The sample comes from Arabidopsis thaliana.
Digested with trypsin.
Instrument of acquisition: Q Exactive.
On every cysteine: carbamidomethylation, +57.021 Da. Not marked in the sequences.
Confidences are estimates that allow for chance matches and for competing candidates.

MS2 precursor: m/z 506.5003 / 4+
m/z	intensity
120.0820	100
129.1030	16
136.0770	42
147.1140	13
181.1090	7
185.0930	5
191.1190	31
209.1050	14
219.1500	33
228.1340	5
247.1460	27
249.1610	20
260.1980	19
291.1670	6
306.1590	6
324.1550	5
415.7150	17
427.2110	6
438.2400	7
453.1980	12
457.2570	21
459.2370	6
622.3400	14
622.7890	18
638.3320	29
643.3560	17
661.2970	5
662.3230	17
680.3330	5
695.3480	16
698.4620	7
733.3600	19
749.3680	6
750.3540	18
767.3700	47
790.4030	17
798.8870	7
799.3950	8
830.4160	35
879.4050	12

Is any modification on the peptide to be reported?
No.

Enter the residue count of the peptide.
It contains 19 residues.

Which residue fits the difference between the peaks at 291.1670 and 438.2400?
Difference 147.0730, in line with phenylalanine (F) (residue mass 147.0684).

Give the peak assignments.
120.0820 is F immonium; 129.1030 is y1-H2O; 147.1140 is y1; 181.1090 is internal AH-CO; 185.0930 is internal SP; 191.1190 is a2; 209.1050 is internal AH; 228.1340 is internal LN; 291.1670 is y3; 306.1590 is internal AHP; 324.1550 is internal PPE; 415.7150 is y8++; 427.2110 is b4; 438.2400 is y4; 453.1980 is internal PPEE; 662.3230 is y6; 733.3600 is y7; 750.3540 is b7; 798.8870 is y15++; 799.3950 is y15++ 13C; 830.4160 is y8; 879.4050 is b8

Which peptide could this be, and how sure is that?
AFAHPPEELNSPASHFSGK
Assignment confidence: 0.99

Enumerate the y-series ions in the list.
y1, y3, y4, y6, y7, y8 and y15.

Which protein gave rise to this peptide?
AT3g15450/MJK13_11 (MJK13.11, Q9LE80), residues 8 to 26 (shared; other genes: 1).

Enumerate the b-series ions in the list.
b4, b7 and b8.